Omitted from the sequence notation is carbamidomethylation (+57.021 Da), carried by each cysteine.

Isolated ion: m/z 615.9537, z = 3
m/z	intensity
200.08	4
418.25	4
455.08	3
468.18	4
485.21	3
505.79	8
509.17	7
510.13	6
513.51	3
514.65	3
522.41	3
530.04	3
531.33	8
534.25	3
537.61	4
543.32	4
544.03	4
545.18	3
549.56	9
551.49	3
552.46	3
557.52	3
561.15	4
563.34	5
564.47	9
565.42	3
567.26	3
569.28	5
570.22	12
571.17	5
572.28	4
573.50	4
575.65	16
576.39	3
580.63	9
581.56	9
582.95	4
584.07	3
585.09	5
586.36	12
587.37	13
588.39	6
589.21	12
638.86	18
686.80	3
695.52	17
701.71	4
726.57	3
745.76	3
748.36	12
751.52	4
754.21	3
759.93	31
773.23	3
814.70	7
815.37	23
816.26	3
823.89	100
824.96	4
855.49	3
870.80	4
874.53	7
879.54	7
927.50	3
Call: AQQEIRENEGCLQDR - 99%
Formula: C72H120N26O29S
Source protein: Ankyrin repeat and LEM domain-containing protein 2 (Ankle2, Q6P1H6)
Residues: 619-633
Taxon: Mus musculus
Order taken from the database: A1-Q2, R6-E7, N8-E9, G10-C11, Q13-R15
Fragment ions: 823.89: y(13)++ | 759.93: y(12)++ | 815.37: y(13)-NH3++ or y(13)-H2O++ | 638.86: y(10)++ | 695.52: y(11)++ | 570.22: b(5) | 748.36: y(6) | 549.56: b(9)++ or y(13)+++ | 531.33: y(4) | 571.17: b(5) iso1 | 200.08: b(2) | 418.25: y(3) | 855.49: b(7)

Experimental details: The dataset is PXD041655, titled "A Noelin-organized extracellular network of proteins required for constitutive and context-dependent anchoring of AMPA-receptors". The study covers Mus musculus and Rattus norvegicus. The digestion used trypsin. The technique used to fragment the peptides was CID. Fragment masses are of low resolution, good to about 0.5 m/z.